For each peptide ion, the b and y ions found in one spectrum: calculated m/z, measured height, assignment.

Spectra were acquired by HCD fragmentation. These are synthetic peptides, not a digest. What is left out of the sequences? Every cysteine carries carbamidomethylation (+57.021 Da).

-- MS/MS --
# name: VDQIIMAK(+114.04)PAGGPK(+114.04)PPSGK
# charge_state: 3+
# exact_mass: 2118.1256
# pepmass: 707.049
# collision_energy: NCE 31
Ion m/z | abundance | assignment
--- | --- | ---
147.113 | 40 | y_1
204.134 | 20 | y_2
215.103 | 90 | b_2
243.140 | 60 | y_5^2
343.161 | 689 | b_3
388.219 | 60 | y_4
412.735 | 60 | y_7^2
441.246 | 30 | y_8^2
456.245 | 220 | b_4
469.756 | 30 | y_9^2
485.272 | 699 | y_5
553.801 | 280 | y_11^2
569.329 | 50 | b_5
674.870 | 350 | y_12^2
700.370 | 30 | b_6
710.389 | 120 | y_13^2
771.407 | 20 | b_7
775.909 | 270 | y_14^2
824.462 | 80 | y_7
832.451 | 320 | y_15^2
881.484 | 90 | y_8
888.993 | 60 | y_16^2
938.505 | 180 | y_9
1009.543 | 80 | y_10
1010.536 | 50 | y_18^2
1013.545 | 20 | b_8
1106.595 | 999 | y_11

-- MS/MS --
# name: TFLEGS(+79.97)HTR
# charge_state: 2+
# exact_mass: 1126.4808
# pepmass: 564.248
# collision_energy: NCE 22
Ion m/z | abundance | assignment
--- | --- | ---
175.119 | 90 | y_1
249.123 | 969 | b_2
276.167 | 60 | y_2
362.207 | 330 | b_3
383.648 | 50 | y_6^2
413.226 | 50 | y_3
440.190 | 999 | y_7^2
491.250 | 160 | b_4
513.724 | 260 | y_8^2
580.224 | 50 | y_4
637.245 | 310 | y_5
766.288 | 420 | y_6
879.372 | 799 | y_7
953.376 | 30 | b_8

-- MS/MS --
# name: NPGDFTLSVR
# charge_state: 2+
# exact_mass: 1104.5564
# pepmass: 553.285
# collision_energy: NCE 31
Ion m/z | abundance | assignment
--- | --- | ---
175.119 | 90 | y_1
212.103 | 170 | b_2
269.124 | 30 | b_3
274.187 | 50 | y_2
361.219 | 280 | y_3
384.151 | 60 | b_4
474.303 | 300 | y_4
496.264 | 999 | y_9^2
575.351 | 519 | y_5
722.420 | 270 | y_6
837.446 | 260 | y_7
894.468 | 450 | y_8
991.521 | 40 | y_9

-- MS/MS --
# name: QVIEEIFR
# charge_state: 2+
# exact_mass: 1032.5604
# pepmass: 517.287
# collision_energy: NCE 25
Ion m/z | abundance | assignment
--- | --- | ---
175.119 | 110 | y_1
228.134 | 350 | b_2
322.187 | 300 | y_2
341.218 | 60 | b_3
347.182 | 30 | y_5^2
403.724 | 360 | y_6^2
435.271 | 290 | y_3
470.261 | 10 | b_4
564.314 | 609 | y_4
693.357 | 969 | y_5
806.441 | 999 | y_6
905.509 | 60 | y_7

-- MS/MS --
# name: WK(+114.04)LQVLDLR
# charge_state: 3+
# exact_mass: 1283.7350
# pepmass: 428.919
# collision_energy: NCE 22
Ion m/z | abundance | assignment
--- | --- | ---
175.119 | 30 | y_1
258.661 | 200 | y_4^2
271.658 | 40 | b_3^2
288.203 | 490 | y_2
308.195 | 50 | y_5^2
335.687 | 220 | b_4^2
372.224 | 20 | y_6^2
385.221 | 120 | b_5^2
403.230 | 869 | y_3
428.766 | 70 | y_7^2
429.224 | 90 | b_2
441.763 | 20 | b_6^2
516.314 | 999 | y_4
542.309 | 60 | b_3
549.835 | 60 | y_8^2
615.382 | 410 | y_5
670.367 | 470 | b_4
769.436 | 450 | b_5
856.525 | 30 | y_7